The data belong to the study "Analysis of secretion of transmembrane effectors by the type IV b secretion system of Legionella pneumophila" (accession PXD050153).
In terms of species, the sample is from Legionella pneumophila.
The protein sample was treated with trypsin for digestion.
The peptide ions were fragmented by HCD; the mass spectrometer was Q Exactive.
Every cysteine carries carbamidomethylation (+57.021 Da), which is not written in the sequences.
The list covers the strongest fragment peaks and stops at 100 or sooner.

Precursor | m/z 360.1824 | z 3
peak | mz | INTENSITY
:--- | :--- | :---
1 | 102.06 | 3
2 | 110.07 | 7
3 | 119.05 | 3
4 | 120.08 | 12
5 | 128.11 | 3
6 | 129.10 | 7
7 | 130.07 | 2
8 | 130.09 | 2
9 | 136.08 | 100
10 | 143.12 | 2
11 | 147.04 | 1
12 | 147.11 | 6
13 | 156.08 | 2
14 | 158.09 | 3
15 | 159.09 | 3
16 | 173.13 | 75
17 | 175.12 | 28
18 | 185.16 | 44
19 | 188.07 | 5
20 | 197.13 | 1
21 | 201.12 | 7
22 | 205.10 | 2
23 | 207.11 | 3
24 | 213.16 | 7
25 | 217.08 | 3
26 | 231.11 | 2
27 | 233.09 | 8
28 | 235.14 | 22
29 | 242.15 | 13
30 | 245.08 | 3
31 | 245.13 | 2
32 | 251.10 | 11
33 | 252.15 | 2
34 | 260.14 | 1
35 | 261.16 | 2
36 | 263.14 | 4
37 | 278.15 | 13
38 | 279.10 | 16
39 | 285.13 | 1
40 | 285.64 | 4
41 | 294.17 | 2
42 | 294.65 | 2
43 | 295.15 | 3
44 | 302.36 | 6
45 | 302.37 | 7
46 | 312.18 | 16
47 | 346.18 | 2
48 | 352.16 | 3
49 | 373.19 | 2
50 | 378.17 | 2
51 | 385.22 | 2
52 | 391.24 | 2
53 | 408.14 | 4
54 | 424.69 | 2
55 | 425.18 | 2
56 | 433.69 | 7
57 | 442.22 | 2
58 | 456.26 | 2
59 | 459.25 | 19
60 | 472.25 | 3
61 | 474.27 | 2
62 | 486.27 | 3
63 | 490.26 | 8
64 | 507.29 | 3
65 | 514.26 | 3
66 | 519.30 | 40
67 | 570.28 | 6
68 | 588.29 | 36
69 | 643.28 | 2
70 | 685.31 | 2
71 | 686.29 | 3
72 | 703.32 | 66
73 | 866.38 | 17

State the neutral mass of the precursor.
Neutral mass = 3 × (m/z − 1.00728) = 1077.525 Da.

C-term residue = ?
The residue is arginine (R).

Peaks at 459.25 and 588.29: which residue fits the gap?
They sit 129.04 apart, and that matches glutamate (E) (residue mass 129.04).

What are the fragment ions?
102.06 immonium E, 110.07 immonium H, 120.08 immonium F, 136.08 immonium Y, 158.09 y1-NH3, 175.12 y1, 185.16 a2, 213.16 b2, 217.08 DE-CO internal, 235.14 VY-CO internal, 245.08 DE internal, 251.10 YD-CO internal, 263.14 VY internal, 279.10 YD internal, 285.13 FH internal, 285.64 y4-H2O++, 294.17 y2-H2O, 294.65 y4++, 295.15 y2-NH3, 312.18 y2, 352.16 y5++, 378.17 VYD internal, 408.14 YDE internal, 424.69 y6-H2O++, 425.18 y6-NH3++, 433.69 y6++, 442.22 y3-NH3, 459.25 y3, 570.28 y4-H2O, 588.29 y4, 685.31 y5-H2O, 686.29 y5-NH3, 703.32 y5, 866.38 y6

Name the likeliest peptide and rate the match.
IVYDEFHR
Estimated confidence: 99%

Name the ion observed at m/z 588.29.
Ion: y4. m/z: 588.29. Corresponds to the last 4 residues (EFHR), charge 1+.